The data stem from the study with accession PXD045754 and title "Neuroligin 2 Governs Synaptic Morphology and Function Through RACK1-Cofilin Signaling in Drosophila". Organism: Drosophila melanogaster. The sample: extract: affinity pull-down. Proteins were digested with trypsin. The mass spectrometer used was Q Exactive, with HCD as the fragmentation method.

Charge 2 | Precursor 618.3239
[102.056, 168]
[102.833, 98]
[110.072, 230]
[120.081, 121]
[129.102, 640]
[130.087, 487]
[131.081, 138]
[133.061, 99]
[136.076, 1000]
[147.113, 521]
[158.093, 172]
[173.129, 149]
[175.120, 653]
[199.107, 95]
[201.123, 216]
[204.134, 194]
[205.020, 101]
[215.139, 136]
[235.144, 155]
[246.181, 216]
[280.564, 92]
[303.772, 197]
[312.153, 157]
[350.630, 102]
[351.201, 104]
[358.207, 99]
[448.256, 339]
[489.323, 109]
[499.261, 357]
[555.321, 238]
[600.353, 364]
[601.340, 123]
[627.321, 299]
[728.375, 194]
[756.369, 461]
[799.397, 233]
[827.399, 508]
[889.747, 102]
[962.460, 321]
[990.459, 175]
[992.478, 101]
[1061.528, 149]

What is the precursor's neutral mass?
Multiplying (m/z − 1.00728) by 2 gives a neutral mass of 1234.633 Da.

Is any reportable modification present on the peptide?
Negative.

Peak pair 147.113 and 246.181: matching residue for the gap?
The gap equals 99.068 and corresponds to valine (V), which has a residue mass of 99.068.

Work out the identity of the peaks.
147.11	y1
246.18	y2
499.26	b5
627.32	b6
756.37	b7
827.40	b8
990.46	b9
129.10	y1-H2O
130.09	y1-NH3
1061.53	y10-H2O
102.06	imm(E)
136.08	imm(Y)

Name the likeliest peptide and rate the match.
RGGLDQEAYVK (confidence 0.99)

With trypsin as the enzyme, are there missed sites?
1, located after R1.

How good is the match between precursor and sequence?
m/z calculated: 618.3226. Resulting error: +2.1 ppm.

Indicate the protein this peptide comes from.
RE01652p (Dmel\CG12171, Q9VNF3), residues 195 to 205.